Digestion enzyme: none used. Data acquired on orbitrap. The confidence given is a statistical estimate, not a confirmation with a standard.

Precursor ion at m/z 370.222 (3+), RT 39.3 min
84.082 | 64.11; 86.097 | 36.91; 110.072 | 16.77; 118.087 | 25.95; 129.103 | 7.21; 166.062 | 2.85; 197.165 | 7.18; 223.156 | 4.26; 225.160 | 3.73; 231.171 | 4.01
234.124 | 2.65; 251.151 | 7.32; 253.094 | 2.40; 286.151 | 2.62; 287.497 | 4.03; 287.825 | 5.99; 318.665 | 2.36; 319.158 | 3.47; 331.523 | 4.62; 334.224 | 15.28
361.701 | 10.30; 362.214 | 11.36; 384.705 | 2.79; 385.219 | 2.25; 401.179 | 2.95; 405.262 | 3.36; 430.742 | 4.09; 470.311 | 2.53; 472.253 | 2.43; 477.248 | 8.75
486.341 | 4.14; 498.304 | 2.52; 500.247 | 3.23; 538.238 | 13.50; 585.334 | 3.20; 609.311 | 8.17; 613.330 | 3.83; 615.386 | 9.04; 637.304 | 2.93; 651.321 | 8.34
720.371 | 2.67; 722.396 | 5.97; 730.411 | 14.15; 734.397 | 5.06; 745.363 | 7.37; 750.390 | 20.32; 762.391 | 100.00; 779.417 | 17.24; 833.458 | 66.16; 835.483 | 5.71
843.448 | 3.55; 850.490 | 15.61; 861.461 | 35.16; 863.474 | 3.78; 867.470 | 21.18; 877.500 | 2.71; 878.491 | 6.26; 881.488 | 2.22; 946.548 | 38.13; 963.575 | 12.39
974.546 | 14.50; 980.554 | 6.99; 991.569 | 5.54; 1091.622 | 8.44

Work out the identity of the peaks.
  762.391 b6-NH3
  84.082 Imm-K-NH3
  86.097 Imm-L/I
  861.461 b7-NH3
  118.087 y1
  867.470 y7
  779.417 b6
  110.072 Imm-H
  850.490 a7
  974.546 b8-NH3
  730.411 y6
  538.238 internal-HDER
  963.575 a8
  615.386 y5
  477.248 b4-NH3
  251.151 internal-LH
  980.554 y8
  878.491 b7
  991.569 b8
  223.156 internal-LH-CO
  486.341 y4
  430.742 b7-H2O^2+
  231.171 y2
  225.160 b2-NH3
  500.247 internal-DERV
  401.179 internal-DER
  286.151 internal-ER
  498.304 internal-ERVL
  253.094 internal-HD
  385.219 internal-ERV

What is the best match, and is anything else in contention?
1. KLHDERVLV, 99%

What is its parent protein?
Trafficking protein particle complex subunit 4 (TRAPPC4, Q9Y296), residues 41 to 49.